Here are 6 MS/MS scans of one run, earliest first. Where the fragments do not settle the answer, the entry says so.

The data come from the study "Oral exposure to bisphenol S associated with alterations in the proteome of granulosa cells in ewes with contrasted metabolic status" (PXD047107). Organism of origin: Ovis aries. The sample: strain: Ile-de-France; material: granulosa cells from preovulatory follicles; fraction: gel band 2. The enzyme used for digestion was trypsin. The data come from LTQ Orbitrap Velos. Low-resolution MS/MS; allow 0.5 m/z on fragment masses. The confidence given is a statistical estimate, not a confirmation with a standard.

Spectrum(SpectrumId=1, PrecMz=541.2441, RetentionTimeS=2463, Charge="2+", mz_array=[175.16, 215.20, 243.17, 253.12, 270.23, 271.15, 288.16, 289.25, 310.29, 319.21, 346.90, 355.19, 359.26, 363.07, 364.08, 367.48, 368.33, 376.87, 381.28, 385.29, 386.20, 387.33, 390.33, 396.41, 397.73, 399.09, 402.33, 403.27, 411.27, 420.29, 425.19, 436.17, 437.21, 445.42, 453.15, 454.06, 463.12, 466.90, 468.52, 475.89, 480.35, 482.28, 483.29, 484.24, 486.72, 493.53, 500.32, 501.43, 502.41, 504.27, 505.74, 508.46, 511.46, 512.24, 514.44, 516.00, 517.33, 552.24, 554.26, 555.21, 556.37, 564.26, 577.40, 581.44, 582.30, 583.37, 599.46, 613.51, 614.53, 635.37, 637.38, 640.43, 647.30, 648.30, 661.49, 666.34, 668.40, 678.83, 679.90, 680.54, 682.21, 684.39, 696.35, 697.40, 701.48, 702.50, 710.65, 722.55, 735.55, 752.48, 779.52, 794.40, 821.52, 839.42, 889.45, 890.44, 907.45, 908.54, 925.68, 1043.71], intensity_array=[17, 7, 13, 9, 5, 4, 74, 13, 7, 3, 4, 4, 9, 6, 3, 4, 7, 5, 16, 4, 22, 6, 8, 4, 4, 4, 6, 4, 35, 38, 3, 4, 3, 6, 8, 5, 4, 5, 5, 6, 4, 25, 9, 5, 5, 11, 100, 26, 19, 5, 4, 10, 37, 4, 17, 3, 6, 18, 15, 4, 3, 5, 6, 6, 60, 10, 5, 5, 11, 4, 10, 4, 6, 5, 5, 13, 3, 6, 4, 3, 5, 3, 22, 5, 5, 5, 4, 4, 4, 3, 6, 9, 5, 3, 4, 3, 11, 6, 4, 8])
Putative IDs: no peptide assigned

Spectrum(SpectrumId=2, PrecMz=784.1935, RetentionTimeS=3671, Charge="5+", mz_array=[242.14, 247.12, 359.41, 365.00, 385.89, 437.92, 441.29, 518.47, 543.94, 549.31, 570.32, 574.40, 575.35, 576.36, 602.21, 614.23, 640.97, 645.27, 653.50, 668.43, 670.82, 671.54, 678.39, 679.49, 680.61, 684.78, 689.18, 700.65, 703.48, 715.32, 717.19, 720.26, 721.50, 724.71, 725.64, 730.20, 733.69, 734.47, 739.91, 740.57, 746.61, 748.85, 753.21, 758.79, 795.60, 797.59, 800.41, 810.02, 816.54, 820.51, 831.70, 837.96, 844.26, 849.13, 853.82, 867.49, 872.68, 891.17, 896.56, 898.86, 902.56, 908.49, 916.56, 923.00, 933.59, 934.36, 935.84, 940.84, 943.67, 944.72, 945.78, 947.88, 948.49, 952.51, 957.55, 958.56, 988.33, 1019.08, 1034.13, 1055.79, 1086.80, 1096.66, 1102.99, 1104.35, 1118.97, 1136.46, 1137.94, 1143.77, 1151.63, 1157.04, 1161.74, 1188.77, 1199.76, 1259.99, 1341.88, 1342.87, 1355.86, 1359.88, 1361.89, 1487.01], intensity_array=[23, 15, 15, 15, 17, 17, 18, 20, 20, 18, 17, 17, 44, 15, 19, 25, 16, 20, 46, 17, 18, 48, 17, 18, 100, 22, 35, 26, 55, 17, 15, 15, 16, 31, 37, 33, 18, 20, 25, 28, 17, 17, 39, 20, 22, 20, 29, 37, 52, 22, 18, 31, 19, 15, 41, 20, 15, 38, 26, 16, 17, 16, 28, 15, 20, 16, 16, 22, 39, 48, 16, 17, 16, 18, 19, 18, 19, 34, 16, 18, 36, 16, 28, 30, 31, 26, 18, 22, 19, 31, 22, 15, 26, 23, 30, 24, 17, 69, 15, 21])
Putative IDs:
  KVERKPPDADGC[+57.0215]LHAD[+14.0157]PDLGVLC[+57.0215]PTGC[+57.0215]QLQDTLVK | 20%
  KVERKPPD[+14.0157]ADGC[+57.0215]LHADPDLGVLC[+57.0215]PTGC[+57.0215]QLQDTLVK | 15%
  KVERKPPDADGC[+57.0215]LHADPD[+14.0157]LGVLC[+57.0215]PTGC[+57.0215]QLQDTLVK | 10%
  KVE[+14.0157]RKPPDADGC[+57.0215]LHADPDLGVLC[+57.0215]PTGC[+57.0215]QLQDTLVK | 10%
Same sequence; the site is what is uncertain.
Annotated peaks, taking the likeliest candidate: y3 at 359.41, y5 at 575.35, y5 iso1 at 576.36, y12^2 at 680.61, y6 at 703.48, b6-NH3 at 721.50, y7 at 816.54, b15^2 at 837.96, b23^3 at 853.82, b16^2 at 902.56, b8-NH3 at 933.59, y8 at 944.72, y8 iso1 at 945.78, y10 at 1161.74, b22^2 at 1199.76, y12 at 1359.88

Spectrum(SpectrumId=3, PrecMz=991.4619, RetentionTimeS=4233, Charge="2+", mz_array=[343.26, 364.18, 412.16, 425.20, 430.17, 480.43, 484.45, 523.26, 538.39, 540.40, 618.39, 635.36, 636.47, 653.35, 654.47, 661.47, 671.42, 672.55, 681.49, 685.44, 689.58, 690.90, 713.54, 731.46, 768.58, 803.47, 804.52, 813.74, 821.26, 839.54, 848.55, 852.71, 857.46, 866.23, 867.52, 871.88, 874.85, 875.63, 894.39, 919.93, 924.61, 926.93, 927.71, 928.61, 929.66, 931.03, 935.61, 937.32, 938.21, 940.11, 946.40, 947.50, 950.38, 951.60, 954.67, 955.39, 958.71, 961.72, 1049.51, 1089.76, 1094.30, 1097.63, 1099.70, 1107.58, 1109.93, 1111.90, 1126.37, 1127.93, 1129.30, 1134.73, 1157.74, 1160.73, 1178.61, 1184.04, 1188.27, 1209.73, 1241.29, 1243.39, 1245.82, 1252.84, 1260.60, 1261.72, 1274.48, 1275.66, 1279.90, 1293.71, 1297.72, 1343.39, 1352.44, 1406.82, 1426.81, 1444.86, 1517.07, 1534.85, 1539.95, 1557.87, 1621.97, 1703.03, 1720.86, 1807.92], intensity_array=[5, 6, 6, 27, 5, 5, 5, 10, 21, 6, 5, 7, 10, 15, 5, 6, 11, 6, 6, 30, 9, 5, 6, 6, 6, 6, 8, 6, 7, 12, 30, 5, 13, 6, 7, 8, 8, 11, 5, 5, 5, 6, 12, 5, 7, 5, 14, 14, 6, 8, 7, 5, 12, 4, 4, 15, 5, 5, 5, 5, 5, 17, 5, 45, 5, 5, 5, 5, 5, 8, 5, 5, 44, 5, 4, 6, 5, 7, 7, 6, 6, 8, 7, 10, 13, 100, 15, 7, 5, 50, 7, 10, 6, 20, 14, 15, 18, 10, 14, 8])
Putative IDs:
  GTTTSQLDADGSYFLYSR | 99%
Modifications: none
Chemical formula: C86H128N22O32
Share of listed intensity explained: 55%
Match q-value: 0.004
Order not fixed by the main ion series: G1-T4, D10-G11
Annotated peaks: b4-H2O at 343.26, y3 at 425.20, y4 at 538.39, a7 at 661.47, b7-H2O at 671.42, y5 at 685.44, b7 at 689.58, b8 at 804.52, y6 at 848.55, b9-H2O at 857.46, b9 at 875.63, y7 at 935.61, y9 at 1107.58, b12 at 1134.73, y10-H2O at 1160.73, y10 at 1178.61, y11-H2O at 1275.66, y11 at 1293.71, b13 at 1297.72, y12 at 1406.82, b14-H2O at 1426.81, b14 at 1444.86, y13 at 1534.85, b15-H2O at 1539.95, b15 at 1557.87, y14 at 1621.97, b16-H2O at 1703.03, b16 at 1720.86, b17 at 1807.92

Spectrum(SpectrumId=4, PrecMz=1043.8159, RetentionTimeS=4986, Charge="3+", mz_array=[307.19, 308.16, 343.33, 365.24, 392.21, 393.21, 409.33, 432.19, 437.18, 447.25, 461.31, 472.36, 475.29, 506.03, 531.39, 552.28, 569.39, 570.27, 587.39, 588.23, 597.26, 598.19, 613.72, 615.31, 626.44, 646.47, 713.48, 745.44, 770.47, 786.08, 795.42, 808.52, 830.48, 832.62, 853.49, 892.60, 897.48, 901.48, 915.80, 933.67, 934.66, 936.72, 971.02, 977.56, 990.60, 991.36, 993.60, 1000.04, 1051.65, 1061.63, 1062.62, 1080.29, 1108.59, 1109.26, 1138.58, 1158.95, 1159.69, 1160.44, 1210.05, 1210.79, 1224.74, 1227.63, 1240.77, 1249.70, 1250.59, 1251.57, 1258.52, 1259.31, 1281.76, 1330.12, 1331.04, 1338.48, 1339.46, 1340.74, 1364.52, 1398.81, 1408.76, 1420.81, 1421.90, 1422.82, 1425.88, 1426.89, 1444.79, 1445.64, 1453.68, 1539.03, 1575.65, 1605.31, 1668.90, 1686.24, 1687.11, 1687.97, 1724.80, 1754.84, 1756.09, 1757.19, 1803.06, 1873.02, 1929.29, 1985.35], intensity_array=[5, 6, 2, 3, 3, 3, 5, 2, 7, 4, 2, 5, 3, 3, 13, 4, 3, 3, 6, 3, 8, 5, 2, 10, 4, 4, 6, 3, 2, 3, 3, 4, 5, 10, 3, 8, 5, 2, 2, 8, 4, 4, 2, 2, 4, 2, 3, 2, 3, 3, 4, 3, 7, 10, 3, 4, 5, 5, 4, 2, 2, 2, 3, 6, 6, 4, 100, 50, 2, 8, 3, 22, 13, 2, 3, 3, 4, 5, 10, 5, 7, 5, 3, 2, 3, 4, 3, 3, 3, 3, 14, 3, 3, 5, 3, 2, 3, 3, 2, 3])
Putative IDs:
  FGSYC[+57.0215]PTTC[+71.0371]GIADFLSNYQTSVDKDLR | 70%
Annotated peaks: y4 at 531.39, b5-H2O at 597.26, b5 at 615.31, y5 at 646.47, y6 at 745.44, b7-H2O at 795.42, y7 at 832.62, y8 at 933.67, y8 iso1 at 934.66, y16^2 at 936.72, y9 at 1061.63, y19^2 at 1108.59, y10 at 1224.74, b11 or y22^2 at 1258.52, y23^2 at 1338.48, y12-NH3 at 1408.76, b25^2 at 1421.90, y12 at 1425.88, y12 iso1 at 1426.89, b13 at 1444.79, b13 iso1 at 1445.64, y13 at 1539.03

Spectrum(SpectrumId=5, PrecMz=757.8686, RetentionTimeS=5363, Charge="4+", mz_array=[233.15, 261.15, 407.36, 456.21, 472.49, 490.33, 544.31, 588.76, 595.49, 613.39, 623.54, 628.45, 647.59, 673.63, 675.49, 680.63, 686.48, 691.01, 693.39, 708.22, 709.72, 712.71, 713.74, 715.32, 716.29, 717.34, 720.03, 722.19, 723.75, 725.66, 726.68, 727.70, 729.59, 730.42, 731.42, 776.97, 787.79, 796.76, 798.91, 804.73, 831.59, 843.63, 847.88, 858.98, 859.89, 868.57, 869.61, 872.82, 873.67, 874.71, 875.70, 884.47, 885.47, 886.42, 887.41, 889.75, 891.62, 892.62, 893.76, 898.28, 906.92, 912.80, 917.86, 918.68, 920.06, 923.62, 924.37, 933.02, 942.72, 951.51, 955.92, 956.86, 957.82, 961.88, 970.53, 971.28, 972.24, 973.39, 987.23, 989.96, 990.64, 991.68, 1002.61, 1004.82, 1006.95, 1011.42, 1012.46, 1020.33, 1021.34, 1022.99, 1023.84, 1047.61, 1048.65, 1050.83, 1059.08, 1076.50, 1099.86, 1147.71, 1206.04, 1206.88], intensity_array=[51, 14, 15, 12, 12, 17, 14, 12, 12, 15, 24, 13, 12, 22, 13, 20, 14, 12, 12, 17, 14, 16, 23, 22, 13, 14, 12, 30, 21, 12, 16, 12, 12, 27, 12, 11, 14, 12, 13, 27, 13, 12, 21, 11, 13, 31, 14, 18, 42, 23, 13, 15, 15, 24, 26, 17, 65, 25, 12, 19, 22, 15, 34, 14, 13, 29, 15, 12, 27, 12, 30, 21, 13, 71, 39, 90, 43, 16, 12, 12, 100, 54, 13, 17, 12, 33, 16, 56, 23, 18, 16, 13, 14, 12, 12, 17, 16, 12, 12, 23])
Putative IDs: unidentified

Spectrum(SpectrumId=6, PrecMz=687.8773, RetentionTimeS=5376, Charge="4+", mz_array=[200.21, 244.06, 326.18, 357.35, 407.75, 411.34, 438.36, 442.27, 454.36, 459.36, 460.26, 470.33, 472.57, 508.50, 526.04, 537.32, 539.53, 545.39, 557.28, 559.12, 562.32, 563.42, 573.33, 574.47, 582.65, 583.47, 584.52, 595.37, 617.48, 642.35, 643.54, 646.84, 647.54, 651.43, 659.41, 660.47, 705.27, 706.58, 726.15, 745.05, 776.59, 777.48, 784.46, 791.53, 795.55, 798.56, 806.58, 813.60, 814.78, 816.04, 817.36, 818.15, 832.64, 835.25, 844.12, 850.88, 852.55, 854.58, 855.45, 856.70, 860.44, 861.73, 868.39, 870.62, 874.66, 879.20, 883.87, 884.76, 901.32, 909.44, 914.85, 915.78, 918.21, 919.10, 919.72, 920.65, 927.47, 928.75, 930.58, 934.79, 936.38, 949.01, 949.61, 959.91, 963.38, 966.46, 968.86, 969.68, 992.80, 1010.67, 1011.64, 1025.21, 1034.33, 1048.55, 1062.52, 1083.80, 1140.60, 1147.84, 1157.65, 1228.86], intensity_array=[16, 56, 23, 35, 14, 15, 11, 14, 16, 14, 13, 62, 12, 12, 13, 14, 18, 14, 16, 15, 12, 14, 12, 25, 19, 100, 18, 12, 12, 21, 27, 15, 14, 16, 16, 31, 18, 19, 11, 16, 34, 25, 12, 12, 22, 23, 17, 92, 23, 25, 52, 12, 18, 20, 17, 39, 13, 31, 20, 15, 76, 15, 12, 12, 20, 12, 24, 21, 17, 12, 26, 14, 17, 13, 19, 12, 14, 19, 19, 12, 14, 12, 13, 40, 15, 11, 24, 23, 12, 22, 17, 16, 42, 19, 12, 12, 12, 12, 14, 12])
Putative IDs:
  VAEGTQVLELPFKGDDITMVLILPK + a sodium ion in place of a proton (+21.982 Da) (site open) | 90%
Annotated peaks: y2 at 244.06, y3 at 357.35, y4 at 470.33, y5 at 583.47, y5 iso1 at 584.52, y7-H2O at 795.55, b8 at 798.56, y14^2 at 806.58, y7 at 813.60, y7 iso1 at 814.78, y22^3 at 817.36, y23^3 at 860.44, b16^2 at 861.73, y8 at 914.85, y8 iso1 at 915.78, b17^2 at 918.21, b9 at 927.47, b18^2 at 968.86, b19^2 at 1034.33, b20^2 at 1083.80